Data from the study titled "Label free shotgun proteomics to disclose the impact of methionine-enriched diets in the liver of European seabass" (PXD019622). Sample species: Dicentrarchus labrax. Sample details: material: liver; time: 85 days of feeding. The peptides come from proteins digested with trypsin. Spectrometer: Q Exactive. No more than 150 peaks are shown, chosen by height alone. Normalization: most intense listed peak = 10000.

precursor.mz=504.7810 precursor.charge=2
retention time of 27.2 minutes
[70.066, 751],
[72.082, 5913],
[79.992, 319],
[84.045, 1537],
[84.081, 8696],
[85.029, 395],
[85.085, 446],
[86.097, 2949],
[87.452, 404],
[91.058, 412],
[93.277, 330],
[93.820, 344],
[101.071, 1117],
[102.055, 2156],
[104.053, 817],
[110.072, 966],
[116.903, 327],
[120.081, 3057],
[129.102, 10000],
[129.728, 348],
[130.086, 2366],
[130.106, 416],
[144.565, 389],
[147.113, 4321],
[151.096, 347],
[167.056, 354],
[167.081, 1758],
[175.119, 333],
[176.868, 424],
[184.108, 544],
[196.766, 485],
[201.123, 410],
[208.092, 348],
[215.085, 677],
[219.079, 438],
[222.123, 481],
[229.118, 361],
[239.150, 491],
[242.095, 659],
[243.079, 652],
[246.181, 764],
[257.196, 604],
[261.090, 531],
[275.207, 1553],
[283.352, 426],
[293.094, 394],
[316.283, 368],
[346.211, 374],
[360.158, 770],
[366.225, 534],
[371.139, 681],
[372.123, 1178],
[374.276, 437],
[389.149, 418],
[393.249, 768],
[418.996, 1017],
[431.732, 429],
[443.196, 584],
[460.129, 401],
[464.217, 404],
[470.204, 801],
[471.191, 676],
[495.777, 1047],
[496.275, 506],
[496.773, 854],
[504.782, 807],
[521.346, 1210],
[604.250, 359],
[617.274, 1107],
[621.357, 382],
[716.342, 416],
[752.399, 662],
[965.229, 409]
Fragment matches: 147.11 y1, 275.21 y2, 374.28 y3, 521.35 y4, 389.15 b3, 431.73 b7 2+, 129.10 y1-H2O, 130.09 y1-NH3, 257.20 y2-H2O, 366.23 y6-H2O 2+, 242.10 b2-H2O, 243.08 b2-NH3, 371.14 b3-H2O, 372.12 b3-NH3, 470.20 b4-H2O, 471.19 b4-NH3, 617.27 b5-H2O, 716.34 b6-H2O, 101.07 a1, 495.78 precursor-H2O 2+, 504.78 precursor 2+, 346.21 int(VFV), 360.16 int(MEV), 72.08 immonium V, 84.05 immonium E-H2O, 84.08 immonium K-NH3, 102.06 immonium E, 104.05 immonium M, 120.08 immonium F, 85.09 immonium K-NH3 13C, 130.11 y1-H2O 13C, 496.28 precursor-H2O 2+ 13C
Best candidate: QMEVFVKK (prob. 0.85)
Mods: none | Calculated monoisotopic mass: 1007.5474 Da | Error: +0.1 ppm | Bond coverage: 5 of 7